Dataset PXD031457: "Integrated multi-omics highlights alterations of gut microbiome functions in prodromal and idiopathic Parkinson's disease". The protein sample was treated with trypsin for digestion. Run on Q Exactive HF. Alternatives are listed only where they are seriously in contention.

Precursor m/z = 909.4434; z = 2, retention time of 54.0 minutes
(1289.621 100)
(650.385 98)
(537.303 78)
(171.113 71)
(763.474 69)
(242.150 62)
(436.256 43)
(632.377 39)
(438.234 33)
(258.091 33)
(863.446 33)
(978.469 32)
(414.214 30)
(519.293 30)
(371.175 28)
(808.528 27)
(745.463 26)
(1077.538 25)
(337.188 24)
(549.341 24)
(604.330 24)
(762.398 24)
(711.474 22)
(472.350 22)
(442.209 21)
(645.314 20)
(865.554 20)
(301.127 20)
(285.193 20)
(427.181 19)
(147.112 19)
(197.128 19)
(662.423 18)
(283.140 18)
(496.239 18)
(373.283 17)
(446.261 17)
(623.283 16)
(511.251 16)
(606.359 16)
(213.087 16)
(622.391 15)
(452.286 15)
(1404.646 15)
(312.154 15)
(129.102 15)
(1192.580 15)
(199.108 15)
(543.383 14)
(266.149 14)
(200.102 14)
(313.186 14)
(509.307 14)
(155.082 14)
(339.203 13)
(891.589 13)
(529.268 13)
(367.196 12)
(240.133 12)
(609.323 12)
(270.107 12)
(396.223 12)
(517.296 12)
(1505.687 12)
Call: LGAATDPDVDTGTSAGLEK [99%]
Mods: none
Theoretical neutral mass: 1816.8691 Da
Precursor mass error: +1.8 ppm
Share of listed intensity explained: 36%
Backbone bonds with an ion: 13 of 18
Residues the ladder does not order: L1-G2, P7-D8, G12-T13, G16-E18
Identified fragments:
(1289.621 100) y(13)
(650.385 98) unassigned
(537.303 78) unassigned
(171.113 71) b(2)
(763.474 69) unassigned
(242.150 62) b(3)
(436.256 43) unassigned
(632.377 39) unassigned
(438.234 33) unassigned
(258.091 33) unassigned
(863.446 33) y(9)
(978.469 32) y(10)
(414.214 30) unassigned
(519.293 30) unassigned
(371.175 28) unassigned
(808.528 27) unassigned
(745.463 26) unassigned
(1077.538 25) y(11)
(337.188 24) unassigned
(549.341 24) unassigned
(604.330 24) y(6)
(762.398 24) y(8)
(711.474 22) unassigned
(472.350 22) unassigned
(442.209 21) unassigned
(645.314 20) y(13) 2+
(865.554 20) unassigned
(301.127 20) unassigned
(285.193 20) a(4)
(427.181 19) int. DPDV
(147.112 19) y(1)
(197.128 19) unassigned
(662.423 18) unassigned
(283.140 18) unassigned
(496.239 18) unassigned
(373.283 17) unassigned
(446.261 17) y(4)
(623.283 16) unassigned
(511.251 16) b(6)-H2O
(606.359 16) unassigned
(213.087 16) unassigned
(622.391 15) unassigned
(452.286 15) unassigned
(1404.646 15) y(14)
(312.154 15) int. PDV
(129.102 15) y(1)-H2O
(1192.580 15) unassigned
(199.108 15) unassigned
(543.383 14) unassigned
(266.149 14) unassigned
(200.102 14) int. GAA
(313.186 14) b(4)
(509.307 14) unassigned
(155.082 14) unassigned
(339.203 13) unassigned
(891.589 13) unassigned
(529.268 13) unassigned
(367.196 12) unassigned
(240.133 12) unassigned
(609.323 12) unassigned
(270.107 12) unassigned
(396.223 12) b(5)-H2O
(517.296 12) y(5)
(1505.687 12) y(15)